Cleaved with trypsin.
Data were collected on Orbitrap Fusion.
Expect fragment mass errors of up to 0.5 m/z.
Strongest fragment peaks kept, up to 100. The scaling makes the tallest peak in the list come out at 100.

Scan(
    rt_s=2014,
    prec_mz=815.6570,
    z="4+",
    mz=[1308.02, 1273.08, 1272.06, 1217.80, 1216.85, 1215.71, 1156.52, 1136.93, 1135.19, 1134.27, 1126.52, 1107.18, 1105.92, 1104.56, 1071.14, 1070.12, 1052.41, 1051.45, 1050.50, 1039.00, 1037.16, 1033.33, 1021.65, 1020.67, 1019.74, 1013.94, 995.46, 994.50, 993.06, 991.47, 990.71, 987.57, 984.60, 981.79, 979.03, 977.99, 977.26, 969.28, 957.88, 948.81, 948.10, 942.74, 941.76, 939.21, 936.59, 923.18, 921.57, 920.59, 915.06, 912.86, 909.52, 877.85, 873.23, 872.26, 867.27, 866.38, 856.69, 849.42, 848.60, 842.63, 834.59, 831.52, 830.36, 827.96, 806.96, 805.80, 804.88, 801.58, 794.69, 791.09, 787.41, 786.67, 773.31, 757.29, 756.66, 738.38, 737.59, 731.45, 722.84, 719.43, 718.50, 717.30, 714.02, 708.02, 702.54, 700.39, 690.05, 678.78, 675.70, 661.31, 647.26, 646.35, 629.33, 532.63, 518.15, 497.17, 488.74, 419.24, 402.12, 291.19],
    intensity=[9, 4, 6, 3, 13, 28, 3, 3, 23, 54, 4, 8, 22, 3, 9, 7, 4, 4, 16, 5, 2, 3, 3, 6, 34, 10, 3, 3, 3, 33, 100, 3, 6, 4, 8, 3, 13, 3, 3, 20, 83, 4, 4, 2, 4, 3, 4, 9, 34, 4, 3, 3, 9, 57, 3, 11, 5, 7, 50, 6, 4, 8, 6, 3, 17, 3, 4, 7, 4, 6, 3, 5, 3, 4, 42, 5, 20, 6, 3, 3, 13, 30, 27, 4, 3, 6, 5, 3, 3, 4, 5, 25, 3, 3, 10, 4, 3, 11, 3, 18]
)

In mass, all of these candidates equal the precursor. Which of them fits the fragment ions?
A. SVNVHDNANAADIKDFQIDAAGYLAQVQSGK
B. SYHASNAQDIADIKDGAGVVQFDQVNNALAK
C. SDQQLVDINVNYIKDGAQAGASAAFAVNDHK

A. Matched b and y ions: 31 for A, 15 for B and 11 for C.

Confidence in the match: 0.99
Peaks accounted for:
mz,ion
990.71,b28(3+)
948.10,b27(3+)
872.26,b25(3+)
1134.27,b22(2+)
848.60,y16(2+)
756.66,b22(3+)
1019.74,b29(3+)
915.06,b26(3+)
717.30,y7
1215.71,b23(2+)
714.02,b20(3+)
646.35,y6
1105.92,b21(2+)
737.59,b21(3+)
291.19,y3
1050.50,y10
977.26,b18(2+)
718.50,y7 13C
419.24,y4
518.15,y5
1308.02,b25(2+)
920.59,b17(2+)
1070.12,b20(2+)
700.39,y7-17
647.26,y6 13C
1051.45,y10 13C
629.33,y6-17
1104.56,y11-17